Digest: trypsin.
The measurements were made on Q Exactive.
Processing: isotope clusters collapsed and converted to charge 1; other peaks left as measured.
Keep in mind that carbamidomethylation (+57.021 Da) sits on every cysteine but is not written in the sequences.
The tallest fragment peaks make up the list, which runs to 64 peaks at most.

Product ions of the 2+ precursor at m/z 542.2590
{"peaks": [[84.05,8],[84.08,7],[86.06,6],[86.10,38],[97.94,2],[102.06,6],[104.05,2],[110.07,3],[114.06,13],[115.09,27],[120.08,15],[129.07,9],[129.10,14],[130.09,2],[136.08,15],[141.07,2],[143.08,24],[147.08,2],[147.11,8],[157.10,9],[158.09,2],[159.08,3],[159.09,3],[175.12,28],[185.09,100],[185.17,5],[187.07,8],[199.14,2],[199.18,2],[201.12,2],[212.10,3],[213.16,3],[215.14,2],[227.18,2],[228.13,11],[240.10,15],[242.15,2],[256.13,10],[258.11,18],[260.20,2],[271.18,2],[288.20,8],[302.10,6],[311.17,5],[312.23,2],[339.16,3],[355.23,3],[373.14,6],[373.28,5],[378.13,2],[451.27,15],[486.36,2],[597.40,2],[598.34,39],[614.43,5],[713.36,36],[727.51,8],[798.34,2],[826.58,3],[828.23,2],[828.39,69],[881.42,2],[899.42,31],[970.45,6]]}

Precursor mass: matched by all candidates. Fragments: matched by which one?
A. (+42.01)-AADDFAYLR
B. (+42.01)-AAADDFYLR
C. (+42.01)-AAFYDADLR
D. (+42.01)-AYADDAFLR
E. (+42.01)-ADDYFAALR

(+42.01)-AAADDFYLR, listed as B.

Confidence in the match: 0.99
What each peak is: 185.09 (b2); 828.39 (y6); 598.34 (y4); 86.10 (Imm-L/I); 713.36 (y5); 899.42 (y7); 175.12 (y1); 115.09 (AA-CO internal); 143.08 (AA internal); 258.11 (AAD internal); 120.08 (Imm-F); 451.27 (y3); 136.08 (Imm-Y); 114.06 (b1); 228.13 (a3); 256.13 (b3); 157.10 (a2); 187.07 (AD internal); 288.20 (y2); 970.45 (y8); 373.14 (AADD internal); 302.10 (ADD internal); 86.06 (a1); 159.08 (AD-CO internal); 378.13 (DDF internal); 158.09 (y1-NH3); 881.42 (y7-H2O); 271.18 (y2-NH3)